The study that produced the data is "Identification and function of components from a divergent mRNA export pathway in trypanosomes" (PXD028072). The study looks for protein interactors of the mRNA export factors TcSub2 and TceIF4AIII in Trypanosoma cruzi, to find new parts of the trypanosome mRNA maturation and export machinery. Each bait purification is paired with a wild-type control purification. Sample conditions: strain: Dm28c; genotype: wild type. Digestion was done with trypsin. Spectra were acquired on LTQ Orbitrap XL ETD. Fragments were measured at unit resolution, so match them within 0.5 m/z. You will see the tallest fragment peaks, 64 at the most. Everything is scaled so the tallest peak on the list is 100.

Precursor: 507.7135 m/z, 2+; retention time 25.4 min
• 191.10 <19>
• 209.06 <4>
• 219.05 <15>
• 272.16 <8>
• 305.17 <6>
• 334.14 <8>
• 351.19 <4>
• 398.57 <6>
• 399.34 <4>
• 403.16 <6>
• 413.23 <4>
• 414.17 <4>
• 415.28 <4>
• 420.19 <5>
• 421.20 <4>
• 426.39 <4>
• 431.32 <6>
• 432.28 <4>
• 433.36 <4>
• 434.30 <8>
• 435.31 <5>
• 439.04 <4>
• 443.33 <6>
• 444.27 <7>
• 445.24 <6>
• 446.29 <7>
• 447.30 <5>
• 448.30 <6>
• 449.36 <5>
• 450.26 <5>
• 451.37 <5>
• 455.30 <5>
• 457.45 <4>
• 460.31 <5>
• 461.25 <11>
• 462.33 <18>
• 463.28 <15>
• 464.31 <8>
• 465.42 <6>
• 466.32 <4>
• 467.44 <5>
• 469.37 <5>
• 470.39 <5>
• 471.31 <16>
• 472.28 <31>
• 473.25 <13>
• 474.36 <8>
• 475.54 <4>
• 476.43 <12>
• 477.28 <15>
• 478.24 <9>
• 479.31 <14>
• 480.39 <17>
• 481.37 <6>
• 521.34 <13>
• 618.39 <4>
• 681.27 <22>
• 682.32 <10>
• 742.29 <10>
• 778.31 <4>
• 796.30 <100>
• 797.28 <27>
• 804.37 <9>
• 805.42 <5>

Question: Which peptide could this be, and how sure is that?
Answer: AFDC(+57.02)SESAK
Estimated confidence: 0.99
Close rivals: n/a

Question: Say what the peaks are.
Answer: 305.17 [y3] | 434.30 [y4] | 521.34 [y5] | 681.27 [y6] | 796.30 [y7] | 472.28 [y8^2] | 219.05 [b2] | 334.14 [b3] | 797.28 [b7] | 778.31 [y7-18] | 191.10 [a2] | 682.32 [y6 isotope]

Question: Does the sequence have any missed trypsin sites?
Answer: None present.

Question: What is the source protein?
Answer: Mitochondrial RNA binding complex 1 subunit (TCDM_03925, V5BHU4), residues 472 to 480.

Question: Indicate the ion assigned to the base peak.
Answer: m/z 796.30: y7, the last 7 residues (DCSESAK), charge 1+.

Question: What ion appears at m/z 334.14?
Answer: The annotation at m/z 334.14 is b3, which stands for the first 3 residues (AFD), charge 1+.